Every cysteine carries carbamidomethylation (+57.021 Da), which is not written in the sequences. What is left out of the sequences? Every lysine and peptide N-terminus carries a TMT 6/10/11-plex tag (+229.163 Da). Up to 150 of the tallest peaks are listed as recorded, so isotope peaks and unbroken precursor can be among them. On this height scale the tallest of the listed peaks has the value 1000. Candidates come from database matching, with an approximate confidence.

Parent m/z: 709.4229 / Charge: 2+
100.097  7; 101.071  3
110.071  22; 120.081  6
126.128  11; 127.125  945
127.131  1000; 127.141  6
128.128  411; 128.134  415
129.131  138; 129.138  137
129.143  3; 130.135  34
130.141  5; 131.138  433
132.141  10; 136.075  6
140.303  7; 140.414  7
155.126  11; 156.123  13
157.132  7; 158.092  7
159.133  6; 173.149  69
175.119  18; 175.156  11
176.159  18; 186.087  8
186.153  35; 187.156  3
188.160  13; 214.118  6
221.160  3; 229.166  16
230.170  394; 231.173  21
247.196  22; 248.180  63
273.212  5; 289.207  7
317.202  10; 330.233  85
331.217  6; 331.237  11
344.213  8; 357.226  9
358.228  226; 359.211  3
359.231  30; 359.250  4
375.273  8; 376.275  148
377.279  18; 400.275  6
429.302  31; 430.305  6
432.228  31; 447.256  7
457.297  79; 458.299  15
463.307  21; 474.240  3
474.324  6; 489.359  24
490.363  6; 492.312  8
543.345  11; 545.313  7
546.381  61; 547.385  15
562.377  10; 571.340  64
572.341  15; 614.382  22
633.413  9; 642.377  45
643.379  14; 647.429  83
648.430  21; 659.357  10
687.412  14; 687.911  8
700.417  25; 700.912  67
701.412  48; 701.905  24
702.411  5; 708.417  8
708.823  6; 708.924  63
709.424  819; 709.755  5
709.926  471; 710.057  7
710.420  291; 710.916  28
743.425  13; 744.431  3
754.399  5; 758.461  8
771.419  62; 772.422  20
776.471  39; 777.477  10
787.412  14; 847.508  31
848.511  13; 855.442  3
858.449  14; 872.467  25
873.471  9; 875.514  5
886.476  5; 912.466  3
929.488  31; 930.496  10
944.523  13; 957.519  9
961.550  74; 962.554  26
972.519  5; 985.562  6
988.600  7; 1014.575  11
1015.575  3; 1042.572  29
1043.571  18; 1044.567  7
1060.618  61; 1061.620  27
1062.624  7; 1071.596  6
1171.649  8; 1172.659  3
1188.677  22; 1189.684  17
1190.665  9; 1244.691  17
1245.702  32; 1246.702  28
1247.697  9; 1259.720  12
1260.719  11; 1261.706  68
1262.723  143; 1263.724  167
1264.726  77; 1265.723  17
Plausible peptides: {"QVNAETGLK": 0.99}
PTMs: only the fixed ones
Molecular formula: C56[13C]8H110N14[15N]2O19
Calculated monoisotopic mass: 1416.8342 Da
Share of listed intensity explained: 80%
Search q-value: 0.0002
Neutral mass: 1416.831 Da
Residues whose order the peaks leave open: none
Assignments:
127.131: reporter ion
127.125: reporter ion
709.424: precursor(2+)
709.926: precursor(2+) M+1
131.138: reporter ion
128.134: reporter ion
128.128: reporter ion
230.170: intact tag
358.228: b1
376.275: y1
129.131: reporter ion
129.138: reporter ion
330.233: a1
647.429: y4
457.297: b2
961.550: y7
700.912: precursor-NH3(2+)
571.340: b3
771.419: b5
546.381: y3
1060.618: y8
701.412: precursor-NH3(2+) M+1
642.377: b4
776.471: y5
130.135: reporter ion
847.508: y6
429.302: a2
929.488: b7
359.231: b1 M+1
1042.572: b8
1061.620: y8 M+1
962.554: y7 M+1
700.417: precursor-H2O(2+)
872.467: b6
489.359: y2
614.382: a4
231.173: intact tag M+1
648.430: y4 M+1
772.422: b5 M+1
1043.571: b8 M+1
377.279: y1 M+1
458.299: b2 M+1
572.341: b3 M+1
547.385: y3 M+1
643.379: b4 M+1
944.523: y7-NH3
848.511: y6 M+1
743.425: a5
126.128: reporter ion
543.345: a3
1014.575: a8
331.237: a1 M+1
132.141: reporter ion M+1
777.477: y5 M+1
930.496: b7 M+1
873.471: b6 M+1
758.461: y5-H2O
186.087: internal NA
1062.624: y8 M+2
158.092: internal NA-CO
1044.567: b8 M+2
430.305: a2 M+1
490.363: y2 M+1
214.118: internal VN
130.141: reporter ion
754.399: b5-NH3
359.250: y1-NH3
129.143: reporter ion
1015.575: a8 M+1
855.442: b6-NH3
912.466: b7-NH3
744.431: a5 M+1
101.071: immonium Q

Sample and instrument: Protease used: trypsin. These are HCD spectra acquired on Q Exactive.